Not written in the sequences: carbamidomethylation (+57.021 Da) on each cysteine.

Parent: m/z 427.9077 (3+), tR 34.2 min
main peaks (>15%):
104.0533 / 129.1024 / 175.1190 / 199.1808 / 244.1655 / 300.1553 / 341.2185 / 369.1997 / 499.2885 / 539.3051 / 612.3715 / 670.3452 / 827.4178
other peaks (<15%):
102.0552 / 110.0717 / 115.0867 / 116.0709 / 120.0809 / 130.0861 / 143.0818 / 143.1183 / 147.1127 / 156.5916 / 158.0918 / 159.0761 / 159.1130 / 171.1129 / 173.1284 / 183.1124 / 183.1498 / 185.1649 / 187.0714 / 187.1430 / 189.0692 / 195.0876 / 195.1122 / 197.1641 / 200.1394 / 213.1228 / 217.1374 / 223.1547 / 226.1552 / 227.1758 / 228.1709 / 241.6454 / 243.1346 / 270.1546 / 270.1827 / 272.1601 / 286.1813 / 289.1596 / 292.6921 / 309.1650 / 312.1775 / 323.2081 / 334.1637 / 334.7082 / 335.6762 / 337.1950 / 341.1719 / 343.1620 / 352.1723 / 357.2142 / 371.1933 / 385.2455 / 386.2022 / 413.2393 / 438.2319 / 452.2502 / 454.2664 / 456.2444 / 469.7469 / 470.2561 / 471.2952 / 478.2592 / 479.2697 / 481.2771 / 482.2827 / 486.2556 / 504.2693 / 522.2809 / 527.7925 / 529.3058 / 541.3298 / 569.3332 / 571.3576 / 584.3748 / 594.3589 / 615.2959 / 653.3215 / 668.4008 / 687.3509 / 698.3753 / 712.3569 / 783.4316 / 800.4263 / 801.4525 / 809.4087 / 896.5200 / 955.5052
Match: AKGELIMGIGHR
Posterior probability: 98%
Modifications: none; Molecular formula: C55H96N18O15S; Calculated monoisotopic mass: 1280.7023 Da; Matched intensity: 52%; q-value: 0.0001; Observed mass: 1280.701 Da
Annotated peaks: imm E = 102.0552, imm M = 104.0533, imm H = 110.0717, b3-18^2+ = 120.0809, GI-28 internal = 143.1183, y2^2+ = 156.5916, y1-17 = 158.0918, GE-28 internal = 159.0761, GI internal = 171.1129, y1 = 175.1190, b2-17 = 183.1124, GE internal = 187.0714, MG internal = 189.0692, GH internal = 195.0876, b2 = 200.1394, y4^2+ = 241.6454, EL internal = 243.1346, y5^2+ = 270.1546, GEL internal = 300.1553, y2 = 312.1775, y6^2+ = 335.6762, y3-17 = 352.1723, y3 = 369.1997, b4 = 386.2022, GELI internal = 413.2393, a5 = 471.2952, b5-18 = 481.2771, y4 = 482.2827, b5 = 499.2885, y5-17 = 522.2809, y5 = 539.3051, a6 = 584.3748, b6-18 = 594.3589, b6 = 612.3715, y6-17 = 653.3215, y6 = 670.3452, y7 = 783.4316, b8 = 800.4263, y8 = 896.5200
Likely interfering peptide: IIVKEEVEPPK, charge 3, m/z 427.59; its peaks: y1 = 147.1127, b2 = 227.1758, y2 = 244.1655, y3 = 341.2185, y5 = 569.3332, y6 = 698.3753, y7 = 827.4178, y8 = 955.5052

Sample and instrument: Proteolysis: trypsin. How were the spectra acquired? On Q Exactive, using HCD.